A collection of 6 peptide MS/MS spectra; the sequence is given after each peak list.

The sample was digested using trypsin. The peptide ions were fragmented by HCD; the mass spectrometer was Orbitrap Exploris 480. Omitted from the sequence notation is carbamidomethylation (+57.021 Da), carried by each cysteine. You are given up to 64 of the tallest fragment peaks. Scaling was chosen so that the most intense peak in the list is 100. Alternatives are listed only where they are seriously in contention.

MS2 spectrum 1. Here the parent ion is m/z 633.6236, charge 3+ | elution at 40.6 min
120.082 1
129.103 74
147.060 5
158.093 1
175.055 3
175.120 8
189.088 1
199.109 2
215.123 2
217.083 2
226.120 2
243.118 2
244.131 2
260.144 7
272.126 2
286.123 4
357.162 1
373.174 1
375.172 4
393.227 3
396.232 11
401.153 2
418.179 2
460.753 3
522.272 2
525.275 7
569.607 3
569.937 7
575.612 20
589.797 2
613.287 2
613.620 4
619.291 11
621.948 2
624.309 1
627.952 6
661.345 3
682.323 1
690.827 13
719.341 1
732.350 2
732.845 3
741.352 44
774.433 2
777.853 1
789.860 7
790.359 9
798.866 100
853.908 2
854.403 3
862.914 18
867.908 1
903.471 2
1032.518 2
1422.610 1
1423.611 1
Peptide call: M(+15.99)KDTDNEEEIREAFR
Match probability: 0.90
Formula: C77H123N23O31S; Backbone bonds with an ion: 7 of 14
Marked peaks:
120.082 1 imm(F)
129.103 74 unassigned
147.060 5 unassigned
158.093 1 y1-NH3
175.055 3 unassigned
175.120 8 y1
189.088 1 unassigned
199.109 2 unassigned
215.123 2 unassigned
217.083 2 unassigned
226.120 2 unassigned
243.118 2 unassigned
244.131 2 unassigned
260.144 7 unassigned
272.126 2 unassigned
286.123 4 unassigned
357.162 1 unassigned
373.174 1 unassigned
375.172 4 unassigned
393.227 3 y3
396.232 11 y6++
401.153 2 unassigned
418.179 2 unassigned
460.753 3 y7++
522.272 2 y4
525.275 7 y8++
569.607 3 unassigned
569.937 7 unassigned
575.612 20 unassigned
589.797 2 y9++
613.287 2 unassigned
613.620 4 unassigned
619.291 11 unassigned
621.948 2 unassigned
624.309 1 unassigned
627.952 6 precursor-NH3+++
661.345 3 y5-NH3
682.323 1 unassigned
690.827 13 unassigned
719.341 1 unassigned
732.350 2 unassigned
732.845 3 unassigned
741.352 44 unassigned
774.433 2 y6-NH3
777.853 1 unassigned
789.860 7 unassigned
790.359 9 unassigned
798.866 100 unassigned
853.908 2 unassigned
854.403 3 unassigned
862.914 18 unassigned
867.908 1 y14-NH3++
903.471 2 y7-NH3
1032.518 2 y8-NH3
1422.610 1 unassigned
1423.611 1 unassigned

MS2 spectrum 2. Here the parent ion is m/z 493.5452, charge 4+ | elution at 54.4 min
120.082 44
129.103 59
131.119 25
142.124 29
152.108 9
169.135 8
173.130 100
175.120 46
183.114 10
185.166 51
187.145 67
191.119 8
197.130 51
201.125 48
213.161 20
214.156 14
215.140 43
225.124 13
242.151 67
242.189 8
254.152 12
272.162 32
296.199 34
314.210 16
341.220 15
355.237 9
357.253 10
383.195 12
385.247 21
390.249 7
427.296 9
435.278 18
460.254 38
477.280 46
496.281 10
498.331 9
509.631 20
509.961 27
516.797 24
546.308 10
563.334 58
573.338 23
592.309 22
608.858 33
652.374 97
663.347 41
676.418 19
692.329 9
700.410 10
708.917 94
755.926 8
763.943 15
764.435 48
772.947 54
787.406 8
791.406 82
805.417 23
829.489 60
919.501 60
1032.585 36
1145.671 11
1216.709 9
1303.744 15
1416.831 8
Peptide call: ITVLQLSALLKQADSSKR
Match probability: 0.99
Formula: C86H155N25O27; Backbone bonds with an ion: 15 of 17
Marked peaks:
120.082 44 unassigned
129.103 59 unassigned
131.119 25 unassigned
142.124 29 unassigned
152.108 9 unassigned
169.135 8 unassigned
173.130 100 int(TV-CO)
175.120 46 y1
183.114 10 int(TV-H2O)
185.166 51 int(VL-CO)
187.145 67 a2
191.119 8 unassigned
197.130 51 b2-H2O
201.125 48 int(TV)
213.161 20 int(VL)
214.156 14 int(LQ-CO)
215.140 43 b2
225.124 13 unassigned
242.151 67 int(LQ)
242.189 8 int(LK)
254.152 12 int(LSA-H2O)
272.162 32 int(LSA)
296.199 34 b3-H2O
314.210 16 b3
341.220 15 int(VLQ)
355.237 9 int(LQL)
357.253 10 unassigned
383.195 12 unassigned
385.247 21 int(LSAL)
390.249 7 y3
427.296 9 b4
435.278 18 unassigned
460.254 38 y8++
477.280 46 y4
496.281 10 unassigned
498.331 9 unassigned
509.631 20 unassigned
509.961 27 unassigned
516.797 24 y9++
546.308 10 unassigned
563.334 58 unassigned
573.338 23 y10++
592.309 22 y5
608.858 33 y11++
652.374 97 y12++
663.347 41 y6
676.418 19 unassigned
692.329 9 unassigned
700.410 10 y13-NH3++
708.917 94 y13++
755.926 8 unassigned
763.943 15 y14-H2O++
764.435 48 y14-NH3++
772.947 54 y14++
787.406 8 unassigned
791.406 82 y7
805.417 23 unassigned
829.489 60 y15++
919.501 60 y8
1032.585 36 y9
1145.671 11 y10
1216.709 9 y11
1303.744 15 y12
1416.831 8 y13

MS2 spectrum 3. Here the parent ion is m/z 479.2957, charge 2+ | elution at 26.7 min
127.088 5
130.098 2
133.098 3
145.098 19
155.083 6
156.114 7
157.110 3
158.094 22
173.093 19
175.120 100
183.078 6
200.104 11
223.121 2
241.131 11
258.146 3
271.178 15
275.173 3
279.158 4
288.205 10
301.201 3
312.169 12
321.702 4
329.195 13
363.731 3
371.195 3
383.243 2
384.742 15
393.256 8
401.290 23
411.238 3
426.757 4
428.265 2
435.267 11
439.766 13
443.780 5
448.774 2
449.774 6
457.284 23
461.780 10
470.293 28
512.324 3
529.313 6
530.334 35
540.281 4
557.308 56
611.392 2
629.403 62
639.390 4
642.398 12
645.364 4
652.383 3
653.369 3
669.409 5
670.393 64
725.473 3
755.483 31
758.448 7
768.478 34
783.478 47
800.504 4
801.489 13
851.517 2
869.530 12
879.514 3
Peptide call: ATRVEILR
Match probability: 0.99
Formula: C41H76N14O12; Backbone bonds with an ion: 7 of 7
Marked peaks:
127.088 5 unassigned
130.098 2 unassigned
133.098 3 unassigned
145.098 19 a2
155.083 6 b2-H2O
156.114 7 unassigned
157.110 3 y1-H2O
158.094 22 y1-NH3
173.093 19 b2
175.120 100 y1
183.078 6 unassigned
200.104 11 unassigned
223.121 2 unassigned
241.131 11 unassigned
258.146 3 unassigned
271.178 15 y2-NH3
275.173 3 unassigned
279.158 4 b5++
288.205 10 y2
301.201 3 a3
312.169 12 b3-NH3
321.702 4 unassigned
329.195 13 b3
363.731 3 unassigned
371.195 3 unassigned
383.243 2 unassigned
384.742 15 y6-NH3++
393.256 8 y6++
401.290 23 y3
411.238 3 b4-NH3
426.757 4 unassigned
428.265 2 b4
435.267 11 y7-NH3++
439.766 13 unassigned
443.780 5 y7++
448.774 2 unassigned
449.774 6 unassigned
457.284 23 unassigned
461.780 10 unassigned
470.293 28 precursor-H2O++
512.324 3 y4-H2O
529.313 6 a5
530.334 35 y4
540.281 4 b5-NH3
557.308 56 b5
611.392 2 y5-H2O
629.403 62 y5
639.390 4 unassigned
642.398 12 a6
645.364 4 unassigned
652.383 3 b6-H2O
653.369 3 b6-NH3
669.409 5 unassigned
670.393 64 b6
725.473 3 unassigned
755.483 31 a7
758.448 7 unassigned
768.478 34 y6-NH3
783.478 47 b7
800.504 4 unassigned
801.489 13 unassigned
851.517 2 unassigned
869.530 12 y7-NH3
879.514 3 unassigned

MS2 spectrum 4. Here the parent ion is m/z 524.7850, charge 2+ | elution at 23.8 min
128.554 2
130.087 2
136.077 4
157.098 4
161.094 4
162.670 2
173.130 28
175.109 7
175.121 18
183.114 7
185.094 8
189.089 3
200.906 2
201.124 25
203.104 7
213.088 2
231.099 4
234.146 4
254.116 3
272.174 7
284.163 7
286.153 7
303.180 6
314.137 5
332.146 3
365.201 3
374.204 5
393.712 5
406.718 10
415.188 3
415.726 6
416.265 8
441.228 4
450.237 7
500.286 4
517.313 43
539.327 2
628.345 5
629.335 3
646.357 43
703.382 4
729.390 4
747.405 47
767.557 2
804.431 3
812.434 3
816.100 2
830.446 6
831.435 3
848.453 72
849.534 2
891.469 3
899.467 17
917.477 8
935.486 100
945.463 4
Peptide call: ISTTETLQR
Match probability: 0.99
Formula: C43H77N13O17; Backbone bonds with an ion: 8 of 8
Marked peaks:
128.554 2 unassigned
130.087 2 unassigned
136.077 4 unassigned
157.098 4 unassigned
161.094 4 int(ST-CO)
162.670 2 unassigned
173.130 28 a2
175.109 7 int(TT-CO)
175.121 18 y1
183.114 7 b2-H2O
185.094 8 int(TT-H2O)
189.089 3 int(ST)
200.906 2 unassigned
201.124 25 b2
203.104 7 int(TT)
213.088 2 int(TE-H2O)
231.099 4 int(TE)
234.146 4 unassigned
254.116 3 unassigned
272.174 7 unassigned
284.163 7 b3-H2O
286.153 7 y2-NH3
303.180 6 y2
314.137 5 int(TTE-H2O)
332.146 3 int(TTE)
365.201 3 y6-H2O++
374.204 5 y6++
393.712 5 unassigned
406.718 10 unassigned
415.188 3 unassigned
415.726 6 y7-H2O++
416.265 8 y3
441.228 4 unassigned
450.237 7 unassigned
500.286 4 y4-NH3
517.313 43 y4
539.327 2 unassigned
628.345 5 y5-H2O
629.335 3 y5-NH3
646.357 43 y5
703.382 4 unassigned
729.390 4 y6-H2O
747.405 47 y6
767.557 2 unassigned
804.431 3 unassigned
812.434 3 unassigned
816.100 2 unassigned
830.446 6 y7-H2O
831.435 3 unassigned
848.453 72 y7
849.534 2 unassigned
891.469 3 unassigned
899.467 17 unassigned
917.477 8 y8-H2O
935.486 100 y8
945.463 4 unassigned

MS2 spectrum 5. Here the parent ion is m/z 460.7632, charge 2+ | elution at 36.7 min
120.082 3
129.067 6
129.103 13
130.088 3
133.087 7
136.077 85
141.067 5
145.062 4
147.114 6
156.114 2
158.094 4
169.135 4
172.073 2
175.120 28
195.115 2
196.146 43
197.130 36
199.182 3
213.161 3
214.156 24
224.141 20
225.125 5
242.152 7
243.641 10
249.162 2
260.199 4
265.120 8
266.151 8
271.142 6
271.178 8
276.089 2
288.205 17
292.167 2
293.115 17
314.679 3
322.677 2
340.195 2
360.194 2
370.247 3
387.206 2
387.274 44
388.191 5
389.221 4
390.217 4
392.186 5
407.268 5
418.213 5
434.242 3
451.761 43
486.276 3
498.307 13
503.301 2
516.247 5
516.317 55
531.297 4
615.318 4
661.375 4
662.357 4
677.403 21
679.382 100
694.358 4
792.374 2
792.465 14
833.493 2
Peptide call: QLYEVLR
Match probability: 0.99
Formula: C42H69N11O12; Backbone bonds with an ion: 6 of 6
Marked peaks:
120.082 3 unassigned
129.067 6 unassigned
129.103 13 unassigned
130.088 3 unassigned
133.087 7 unassigned
136.077 85 imm(Y)
141.067 5 unassigned
145.062 4 unassigned
147.114 6 unassigned
156.114 2 unassigned
158.094 4 y1-NH3
169.135 4 unassigned
172.073 2 unassigned
175.120 28 y1
195.115 2 unassigned
196.146 43 unassigned
197.130 36 unassigned
199.182 3 unassigned
213.161 3 int(VL)
214.156 24 a2
224.141 20 b2-H2O
225.125 5 b2-NH3
242.152 7 b2
243.641 10 unassigned
249.162 2 unassigned
260.199 4 unassigned
265.120 8 int(YE-CO)
266.151 8 unassigned
271.142 6 unassigned
271.178 8 y2-NH3
276.089 2 unassigned
288.205 17 y2
292.167 2 unassigned
293.115 17 int(YE)
314.679 3 unassigned
322.677 2 unassigned
340.195 2 y5++
360.194 2 unassigned
370.247 3 y3-NH3
387.206 2 b3-H2O
387.274 44 y3
388.191 5 b3-NH3
389.221 4 unassigned
390.217 4 unassigned
392.186 5 int(YEV)
407.268 5 unassigned
418.213 5 unassigned
434.242 3 unassigned
451.761 43 precursor-H2O++
486.276 3 unassigned
498.307 13 y4-H2O
503.301 2 unassigned
516.247 5 b4-H2O
516.317 55 y4
531.297 4 unassigned
615.318 4 b5-H2O
661.375 4 y5-H2O
662.357 4 y5-NH3
677.403 21 unassigned
679.382 100 y5
694.358 4 unassigned
792.374 2 unassigned
792.465 14 y6
833.493 2 unassigned

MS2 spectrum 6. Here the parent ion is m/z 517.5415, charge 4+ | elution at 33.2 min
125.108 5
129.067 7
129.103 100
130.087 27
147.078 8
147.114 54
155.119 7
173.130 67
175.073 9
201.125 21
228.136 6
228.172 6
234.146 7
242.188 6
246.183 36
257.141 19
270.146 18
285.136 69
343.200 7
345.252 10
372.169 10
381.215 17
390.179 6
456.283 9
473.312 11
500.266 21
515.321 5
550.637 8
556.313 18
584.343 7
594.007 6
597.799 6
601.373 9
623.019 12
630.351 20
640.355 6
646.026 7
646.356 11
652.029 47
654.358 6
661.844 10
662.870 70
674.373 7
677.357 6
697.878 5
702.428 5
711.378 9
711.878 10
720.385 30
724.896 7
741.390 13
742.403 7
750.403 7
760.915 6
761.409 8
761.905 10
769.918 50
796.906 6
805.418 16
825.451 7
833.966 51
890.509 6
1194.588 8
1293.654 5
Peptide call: LSSIKVDTRYTTTQQVVK
Match probability: 0.99
Formula: C90H155N25O30; Backbone bonds with an ion: 12 of 17
Marked peaks:
125.108 5 unassigned
129.067 7 unassigned
129.103 100 y1-H2O
130.087 27 y1-NH3
147.078 8 int(SS-CO)
147.114 54 y1
155.119 7 unassigned
173.130 67 y3++
175.073 9 int(SS)
201.125 21 b2
228.136 6 int(QV)
228.172 6 y2-H2O
234.146 7 unassigned
242.188 6 int(IK)
246.183 36 y2
257.141 19 unassigned
270.146 18 b3-H2O
285.136 69 unassigned
343.200 7 y6-NH3++
345.252 10 y3
372.169 10 unassigned
381.215 17 unassigned
390.179 6 unassigned
456.283 9 y4-NH3
473.312 11 y4
500.266 21 unassigned
515.321 5 unassigned
550.637 8 unassigned
556.313 18 y14+++
584.343 7 y5-NH3
594.007 6 y15+++
597.799 6 unassigned
601.373 9 y5
623.019 12 y16+++
630.351 20 unassigned
640.355 6 unassigned
646.026 7 unassigned
646.356 11 unassigned
652.029 47 y17+++
654.358 6 y11-NH3++
661.844 10 unassigned
662.870 70 y11++
674.373 7 b12-H2O++
677.357 6 unassigned
697.878 5 unassigned
702.428 5 unassigned
711.378 9 y12-H2O++
711.878 10 y12-H2O++ 13C
720.385 30 y12++
724.896 7 b13-H2O++
741.390 13 unassigned
742.403 7 unassigned
750.403 7 unassigned
760.915 6 y13-H2O++
761.409 8 y13-NH3++
761.905 10 y13-NH3++ 13C
769.918 50 y13++
796.906 6 unassigned
805.418 16 unassigned
825.451 7 y14-NH3++
833.966 51 y14++
890.509 6 y15++
1194.588 8 unassigned
1293.654 5 unassigned